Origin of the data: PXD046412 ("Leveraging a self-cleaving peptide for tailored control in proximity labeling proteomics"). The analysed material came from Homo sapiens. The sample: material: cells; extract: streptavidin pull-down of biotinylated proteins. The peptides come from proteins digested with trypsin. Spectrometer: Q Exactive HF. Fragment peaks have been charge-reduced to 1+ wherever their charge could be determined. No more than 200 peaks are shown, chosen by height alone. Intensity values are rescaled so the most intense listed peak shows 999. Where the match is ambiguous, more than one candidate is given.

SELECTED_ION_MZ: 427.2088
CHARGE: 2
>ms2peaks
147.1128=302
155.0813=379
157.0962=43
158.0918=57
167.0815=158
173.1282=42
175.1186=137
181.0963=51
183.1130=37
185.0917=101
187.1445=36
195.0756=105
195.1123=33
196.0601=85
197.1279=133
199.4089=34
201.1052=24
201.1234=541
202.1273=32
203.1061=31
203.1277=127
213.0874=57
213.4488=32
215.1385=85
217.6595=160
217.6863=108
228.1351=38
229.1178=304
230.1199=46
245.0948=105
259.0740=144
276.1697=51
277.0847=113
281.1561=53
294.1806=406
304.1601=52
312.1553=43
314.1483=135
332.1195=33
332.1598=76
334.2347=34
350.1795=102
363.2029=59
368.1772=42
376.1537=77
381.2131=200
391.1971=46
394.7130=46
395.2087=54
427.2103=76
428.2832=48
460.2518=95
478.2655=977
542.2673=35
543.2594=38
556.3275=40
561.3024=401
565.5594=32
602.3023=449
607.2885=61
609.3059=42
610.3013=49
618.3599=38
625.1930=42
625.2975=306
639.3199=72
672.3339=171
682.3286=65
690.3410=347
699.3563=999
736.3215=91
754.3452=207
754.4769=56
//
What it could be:
1. VEM[+15.9949]PSFK (prob. 0.99)
Molecular formula: C38H60N8O12S
Precursor mass error: -2.5 ppm
Backbone bonds with an ion: 6 of 6
Species: Homo sapiens
Peak identities: 478.2655 [y4]; 201.1234 [a2]; 294.1806 [y2]; 561.3024 [y5-CH4SO]; 690.3410 [y6-CH4SO]; 625.2975 [y5]; 229.1178 [b2]; 147.1128 [y1]; 754.3452 [y6]; 381.2131 [y3]; 314.1483 [int PSF-H2O]; 460.2518 [y4-H2O]; 376.1537 [b3]; 332.1598 [int PSF]; 427.2103 [precursor²⁺]; 607.2885 [y5-H2O]; 363.2029 [y3-H2O]; 395.2087 [precursor-CH4SO²⁺]; 276.1697 [y2-H2O]; 230.1199 [b2+i]; 312.1553 [b3-CH4SO]; 202.1273 [a2+i]